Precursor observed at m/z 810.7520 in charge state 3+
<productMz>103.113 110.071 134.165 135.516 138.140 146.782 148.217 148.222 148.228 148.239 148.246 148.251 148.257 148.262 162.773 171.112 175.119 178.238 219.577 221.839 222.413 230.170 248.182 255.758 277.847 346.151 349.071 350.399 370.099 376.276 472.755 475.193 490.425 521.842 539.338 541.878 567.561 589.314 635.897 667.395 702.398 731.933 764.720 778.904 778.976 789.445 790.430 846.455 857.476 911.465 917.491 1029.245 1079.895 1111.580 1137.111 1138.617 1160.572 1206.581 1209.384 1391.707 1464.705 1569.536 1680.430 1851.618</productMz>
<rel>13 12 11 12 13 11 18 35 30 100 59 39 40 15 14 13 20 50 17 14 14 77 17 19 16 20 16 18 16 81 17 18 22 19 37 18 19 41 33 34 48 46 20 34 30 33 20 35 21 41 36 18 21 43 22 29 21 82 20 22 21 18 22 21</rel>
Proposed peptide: [TMT6plex]-TGSNISGASSDISLDEQYK[TMT6plex]
Reliability: very high
Next best: -
Mods: a TMT 6/10/11-plex tag on the N-terminus and a TMT 6/10/11-plex tag on K19 | Bond coverage: 10 of 18 | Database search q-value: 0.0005 | Source protein: Oxysterol-binding protein (OSBP, A0ABI8APW9) | Residues: 378-396 | Taxon: Felis catus | Precursor neutral mass: 2429.234 Da | Order not shown by the fragments: T1-N4, S6-G7, S9-D11, S13-L14, D15-E16
Identified fragments: b(11) = 1206.581 | y(1) = 376.276 | tag ion = 230.170 | b(5) = 702.398 | y(7) = 1111.580 | y(5) = 911.465 | b(4) = 589.314 | y(2) = 539.338 | b(8) = 917.491 | b(7) = 846.455 | y(3) = 667.395

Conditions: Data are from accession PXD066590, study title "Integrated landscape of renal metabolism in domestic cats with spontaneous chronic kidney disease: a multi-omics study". Biological source: Felis catus. Digested with trypsin. Instrument used: Orbitrap Fusion Lumos.